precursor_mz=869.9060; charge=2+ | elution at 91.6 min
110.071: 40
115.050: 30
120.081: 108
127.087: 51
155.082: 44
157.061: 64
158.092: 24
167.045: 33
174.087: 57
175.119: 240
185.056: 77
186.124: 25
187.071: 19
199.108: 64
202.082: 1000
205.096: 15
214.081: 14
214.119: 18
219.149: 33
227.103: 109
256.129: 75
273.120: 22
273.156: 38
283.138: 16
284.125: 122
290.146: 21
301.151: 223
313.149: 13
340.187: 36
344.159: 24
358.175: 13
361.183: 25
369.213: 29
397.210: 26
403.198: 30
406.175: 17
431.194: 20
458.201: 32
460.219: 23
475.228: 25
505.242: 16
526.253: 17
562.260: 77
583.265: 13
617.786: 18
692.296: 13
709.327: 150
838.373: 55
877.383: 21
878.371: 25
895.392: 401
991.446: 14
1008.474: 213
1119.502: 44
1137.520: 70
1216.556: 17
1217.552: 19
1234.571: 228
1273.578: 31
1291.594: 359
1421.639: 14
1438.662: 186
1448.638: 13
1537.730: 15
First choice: SNVFGPELGEFSNADR
Assignment confidence: very strong
Modifications: none
Formula: C75H111N21O27
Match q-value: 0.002
Order not fixed by the main ion series: S1-N2
What each peak is:
- 202.082: b2
- 895.392: y8
- 1291.594: y12
- 175.119: y1
- 1234.571: y11
- 301.151: b3
- 1008.474: y9
- 1438.662: y13
- 709.327: y6
- 284.125: b3-NH3
- 227.103: internal PE
- 120.081: imm. F
- 185.056: b2-NH3
- 562.260: y5
- 1137.520: y10
- 199.108: internal PE-CO
- 174.087: a2
- 838.373: y7
- 127.087: internal GP-CO
- 155.082: internal GP
- 1119.502: y10-H2O
- 273.156: a3
- 340.187: internal PEL
- 458.201: y4-NH3
- 1273.578: y12-H2O
- 397.210: internal GPEL
- 475.228: y4
- 878.371: y8-NH3
- 361.183: y3
- 186.124: internal NV-CO
- 158.092: y1-NH3
- 344.159: y3-NH3
- 273.120: y2-NH3
- 290.146: y2
- 877.383: y8-H2O
- 431.194: b4-NH3
- 1217.552: y11-NH3
- 187.071: internal GE
- 214.119: internal NV
- 617.786: y11++
- 1216.556: y11-H2O
- 526.253: internal PELGE
- 283.138: b3-H2O
- 505.242: b5
- 205.096: internal FG
- 1537.730: y14
- 991.446: y9-NH3
- 1421.639: y13-NH3
- 692.296: y6-NH3

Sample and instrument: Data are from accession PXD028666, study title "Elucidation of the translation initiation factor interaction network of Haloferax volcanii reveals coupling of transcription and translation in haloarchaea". The sample was prepared from Haloferax volcanii. The sample: material: cytoplasmic extract, nickel affinity eluate; extract: His6-tag co-affinity isolation, tryptic digest. Proteolysis: trypsin. Peptides were fragmented with HCD and the spectra were recorded on LTQ Orbitrap Velos.